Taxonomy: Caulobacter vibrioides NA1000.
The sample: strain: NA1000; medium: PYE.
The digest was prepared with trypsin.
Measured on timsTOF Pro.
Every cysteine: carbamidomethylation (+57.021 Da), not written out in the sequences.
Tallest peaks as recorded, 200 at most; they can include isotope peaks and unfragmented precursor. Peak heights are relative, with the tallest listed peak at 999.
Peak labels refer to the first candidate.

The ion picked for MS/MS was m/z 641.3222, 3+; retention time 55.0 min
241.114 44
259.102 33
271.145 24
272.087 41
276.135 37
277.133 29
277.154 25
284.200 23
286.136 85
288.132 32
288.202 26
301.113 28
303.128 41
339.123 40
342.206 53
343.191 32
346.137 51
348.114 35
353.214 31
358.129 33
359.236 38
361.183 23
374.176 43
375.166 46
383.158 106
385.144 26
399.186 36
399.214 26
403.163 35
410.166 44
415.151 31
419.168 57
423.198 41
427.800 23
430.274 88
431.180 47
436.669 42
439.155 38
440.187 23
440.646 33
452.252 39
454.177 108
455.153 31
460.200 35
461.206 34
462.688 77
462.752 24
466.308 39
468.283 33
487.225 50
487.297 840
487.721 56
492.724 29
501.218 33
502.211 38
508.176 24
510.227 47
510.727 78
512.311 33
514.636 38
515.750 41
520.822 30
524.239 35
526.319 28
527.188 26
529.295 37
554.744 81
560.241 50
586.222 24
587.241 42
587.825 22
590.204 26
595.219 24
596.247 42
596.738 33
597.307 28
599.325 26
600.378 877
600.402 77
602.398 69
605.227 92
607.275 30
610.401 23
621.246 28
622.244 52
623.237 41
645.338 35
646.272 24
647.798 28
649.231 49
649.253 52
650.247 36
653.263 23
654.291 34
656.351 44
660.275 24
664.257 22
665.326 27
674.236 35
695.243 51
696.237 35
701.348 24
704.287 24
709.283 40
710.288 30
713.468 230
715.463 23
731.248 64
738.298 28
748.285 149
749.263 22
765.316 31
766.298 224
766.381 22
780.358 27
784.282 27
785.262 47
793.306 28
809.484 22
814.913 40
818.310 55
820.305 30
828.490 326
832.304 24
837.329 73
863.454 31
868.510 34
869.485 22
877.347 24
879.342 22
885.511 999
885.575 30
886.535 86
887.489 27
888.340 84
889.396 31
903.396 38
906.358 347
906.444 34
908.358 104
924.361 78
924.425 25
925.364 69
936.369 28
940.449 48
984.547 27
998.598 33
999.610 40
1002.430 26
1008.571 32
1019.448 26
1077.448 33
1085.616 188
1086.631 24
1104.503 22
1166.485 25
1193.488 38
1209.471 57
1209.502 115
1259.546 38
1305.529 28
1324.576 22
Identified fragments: 288.20 y2, 359.24 y3, 430.27 y4, 487.30 y5, 600.38 y6, 713.47 y7, 828.49 y8, 885.51 y9, 998.60 y10, 1085.62 y11, 276.14 b2, 622.24 b6, 709.28 b7, 766.30 b8, 837.33 b9, 924.36 b10, 1209.50 b13, 342.21 y3-NH3, 814.91 y18-H2O²⁺, 259.10 b2-NH3, 403.16 b4-NH3, 605.23 b6-NH3, 748.29 b8-H2O, 749.26 b8-NH3, 820.31 b9-NH3, 906.36 b10-H2O, 1019.45 b11-H2O, 1077.45 b12-NH3, 1305.53 b14-NH3, 738.30 a8, 286.14 int LGD, 303.13 int SGAS, 710.29 b7+i, 925.36 b10+i
Proposed peptide: QFGSSDSGASLGDILGAALR (high)
Elemental formula: C81H132N24O30 | Theoretical neutral mass: 1920.9541 Da | Mass error: -4.9 ppm | Intensity explained: 53%